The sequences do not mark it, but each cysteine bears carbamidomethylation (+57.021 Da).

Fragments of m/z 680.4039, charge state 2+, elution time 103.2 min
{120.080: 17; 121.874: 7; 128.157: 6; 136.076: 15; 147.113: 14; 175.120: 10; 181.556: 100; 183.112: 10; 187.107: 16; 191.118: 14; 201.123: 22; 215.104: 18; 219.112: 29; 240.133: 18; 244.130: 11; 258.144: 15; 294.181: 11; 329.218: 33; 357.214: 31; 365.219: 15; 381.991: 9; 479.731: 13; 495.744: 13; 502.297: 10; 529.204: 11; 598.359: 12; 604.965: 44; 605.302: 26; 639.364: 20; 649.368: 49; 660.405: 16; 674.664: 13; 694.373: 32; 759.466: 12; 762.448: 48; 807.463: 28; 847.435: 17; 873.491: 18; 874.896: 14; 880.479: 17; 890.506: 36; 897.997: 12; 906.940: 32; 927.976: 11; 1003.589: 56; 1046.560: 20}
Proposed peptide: ISGVLQLGNIAFK
Confidence: almost certain, 99%
Alternative assignments: none
Monoisotopic mass: 1358.7922 Da
Precursor error: +0.8 ppm
Share of listed intensity explained: 43%
Cleavages seen: 9 of 12
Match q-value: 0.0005
Source protein: Myosin-9 (Myh9, Q8VDD5)
Taxon: Mus musculus
Neutral mass: 1358.793 Da
Stretches of unproven order: I1-S2, G8-I10
Ions assigned: 120.080 imm(F), 147.113 y1, 183.112 b2-H2O, 201.123 b2, 240.133 b3-H2O, 244.130 int. SGV, 258.144 b3, 294.181 y2, 329.218 a4, 357.214 b4, 365.219 y3, 502.297 y9^2+, 598.359 b6, 649.368 y6, 762.448 y7, 873.491 y8-NH3, 890.506 y8, 1003.589 y9

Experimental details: Biological source: Mus musculus. Protease for the digest: trypsin. Acquisition details: instrument LTQ Orbitrap Elite, fragmentation HCD.